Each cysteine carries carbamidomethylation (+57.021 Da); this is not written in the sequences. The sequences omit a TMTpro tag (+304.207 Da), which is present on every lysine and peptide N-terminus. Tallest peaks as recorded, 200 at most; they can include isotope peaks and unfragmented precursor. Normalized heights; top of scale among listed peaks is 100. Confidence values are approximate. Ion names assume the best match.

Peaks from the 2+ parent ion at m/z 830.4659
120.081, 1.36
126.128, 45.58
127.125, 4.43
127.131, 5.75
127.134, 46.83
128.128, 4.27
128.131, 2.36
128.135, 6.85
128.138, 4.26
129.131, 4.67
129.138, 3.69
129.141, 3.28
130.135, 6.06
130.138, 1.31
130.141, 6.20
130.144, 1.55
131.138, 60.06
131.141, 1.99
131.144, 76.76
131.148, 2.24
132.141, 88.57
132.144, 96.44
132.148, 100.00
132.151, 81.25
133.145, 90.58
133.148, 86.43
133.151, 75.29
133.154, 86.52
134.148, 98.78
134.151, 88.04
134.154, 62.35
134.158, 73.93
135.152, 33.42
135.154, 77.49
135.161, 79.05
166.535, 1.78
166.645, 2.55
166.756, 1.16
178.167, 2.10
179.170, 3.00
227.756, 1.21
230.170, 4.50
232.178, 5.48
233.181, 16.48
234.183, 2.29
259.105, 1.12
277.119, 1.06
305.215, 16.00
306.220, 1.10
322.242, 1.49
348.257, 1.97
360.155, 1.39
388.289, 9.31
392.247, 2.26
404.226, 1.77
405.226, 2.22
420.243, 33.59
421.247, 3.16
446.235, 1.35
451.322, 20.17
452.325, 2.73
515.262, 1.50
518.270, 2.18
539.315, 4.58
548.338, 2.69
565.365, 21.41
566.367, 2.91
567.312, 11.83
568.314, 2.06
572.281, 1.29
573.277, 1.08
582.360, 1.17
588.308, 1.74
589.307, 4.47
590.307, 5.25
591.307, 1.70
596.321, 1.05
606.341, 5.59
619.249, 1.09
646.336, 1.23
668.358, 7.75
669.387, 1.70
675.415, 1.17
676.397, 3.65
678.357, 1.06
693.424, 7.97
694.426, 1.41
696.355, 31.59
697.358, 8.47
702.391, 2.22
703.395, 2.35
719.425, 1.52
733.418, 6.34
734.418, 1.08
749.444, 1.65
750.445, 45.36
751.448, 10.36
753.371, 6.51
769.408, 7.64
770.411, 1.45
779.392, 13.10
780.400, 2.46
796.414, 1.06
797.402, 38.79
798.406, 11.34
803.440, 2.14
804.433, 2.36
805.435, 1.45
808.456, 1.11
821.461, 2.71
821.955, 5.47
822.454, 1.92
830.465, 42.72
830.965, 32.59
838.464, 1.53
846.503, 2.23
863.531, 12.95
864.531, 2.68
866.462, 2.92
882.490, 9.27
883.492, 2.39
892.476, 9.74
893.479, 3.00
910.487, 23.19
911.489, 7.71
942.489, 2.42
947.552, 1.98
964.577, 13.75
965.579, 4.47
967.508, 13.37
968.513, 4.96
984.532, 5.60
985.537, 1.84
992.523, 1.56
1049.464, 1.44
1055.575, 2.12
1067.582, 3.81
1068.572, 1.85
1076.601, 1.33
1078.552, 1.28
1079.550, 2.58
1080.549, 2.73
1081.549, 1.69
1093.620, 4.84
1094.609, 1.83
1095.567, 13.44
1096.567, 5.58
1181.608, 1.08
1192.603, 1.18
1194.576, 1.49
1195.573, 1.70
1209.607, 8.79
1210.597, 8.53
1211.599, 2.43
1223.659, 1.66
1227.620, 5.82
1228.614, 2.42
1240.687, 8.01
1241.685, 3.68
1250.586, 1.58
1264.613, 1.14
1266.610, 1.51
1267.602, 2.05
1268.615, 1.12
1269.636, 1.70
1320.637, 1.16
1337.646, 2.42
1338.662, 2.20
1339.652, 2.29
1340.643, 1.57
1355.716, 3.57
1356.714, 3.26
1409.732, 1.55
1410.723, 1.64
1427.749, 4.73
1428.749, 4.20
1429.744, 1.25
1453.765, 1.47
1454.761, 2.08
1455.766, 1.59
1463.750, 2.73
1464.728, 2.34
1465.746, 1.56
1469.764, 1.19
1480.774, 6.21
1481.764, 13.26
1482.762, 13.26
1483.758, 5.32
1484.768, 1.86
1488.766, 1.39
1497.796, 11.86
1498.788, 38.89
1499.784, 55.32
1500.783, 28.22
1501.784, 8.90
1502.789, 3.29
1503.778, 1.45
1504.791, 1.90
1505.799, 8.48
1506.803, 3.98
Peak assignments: y1 +K = 451.32 | y2 +N = 565.37 | y3 +Q = 693.42 | y4 +G = 750.45 | y5 +I = 863.53 | y6 +T = 964.58 | y7 +E = 1093.62 | y8 +F = 1240.69 | b1 +D = 420.24 | b2 +F = 567.31 | b3 +E = 696.36 | b4 +T = 797.40 | b5 +I = 910.49 | b6 +G = 967.51 | b7 +Q = 1095.57 | b8 +N = 1209.61 | y2-NH3 = 548.34 | y3-H2O = 675.42 | y3-NH3 = 676.40 | y4-NH3 = 733.42 | y5-NH3 = 846.50 | y6-NH3 = 947.55 | y7-NH3 = 1076.60 | y8-NH3 = 1223.66 | b4-H2O = 779.39 | b5-H2O = 892.48 | a1 = 392.25 | a2 = 539.32 | a3 = 668.36 | a4 = 769.41 | a5 = 882.49 | a8 = 1181.61 | prec-H2O 2+ = 821.46 | prec-NH3 2+ = 821.96 | prec 2+ = 830.47 | internal FE = 277.12 | imm F = 120.08 | intact tag = 305.22 | reporter = 126.13 | reporter = 127.13 | reporter = 127.13 | reporter = 127.13 | reporter = 128.13 | reporter = 128.13 | reporter = 128.14 | reporter = 128.14 | reporter = 129.13 | reporter = 129.14 | reporter = 129.14 | reporter = 130.14 | reporter = 130.14 | reporter = 130.14 | reporter = 130.14 | reporter = 131.14 | reporter = 131.14 | reporter = 131.14 | reporter = 131.15 | reporter = 132.14 | reporter = 132.14 | reporter = 132.15 | reporter = 132.15 | reporter = 133.15 | reporter = 133.15 | reporter = 133.15 | reporter = 133.15 | reporter = 134.15 | reporter = 134.15 | reporter = 134.15 | reporter = 134.16 | reporter = 135.15 | reporter = 135.15 | reporter = 135.16 | intact tag isotope = 306.22 | b1 isotope = 421.25 | y1 isotope = 452.33 | y2 isotope = 566.37 | b2 isotope = 568.31 | y3 isotope = 694.43 | b3 isotope = 697.36 | y4-NH3 isotope = 734.42 | y4 isotope = 751.45 | a4 isotope = 770.41 | b4-H2O isotope = 780.40 | b4 isotope = 798.41 | prec-NH3 2+ isotope = 822.45 | prec 2+ isotope = 830.97 | y5 isotope = 864.53 | a5 isotope = 883.49 | b5-H2O isotope = 893.48 | b5 isotope = 911.49 | y6 isotope = 965.58 | b6 isotope = 968.51 | b7 isotope = 1096.57 | y8 isotope = 1241.69
Top candidate: DFETIGQNK
Confidence: firm
Close rivals: n/a
Modified residues: only the fixed ones
Formula: C61[13C]14H120N14[15N]4O23
Theoretical neutral mass: 1658.9125 Da
Precursor error: +2.9 ppm
Explained intensity: 83%
Bond coverage: 8 of 8
Protein's organism: Homo sapiens
Measured neutral mass: 1658.917 Da

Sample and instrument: The sample was prepared from Homo sapiens. Sample conditions: material: cells. Proteins were proteolysed with trypsin. The technique used to fragment the peptides was HCD.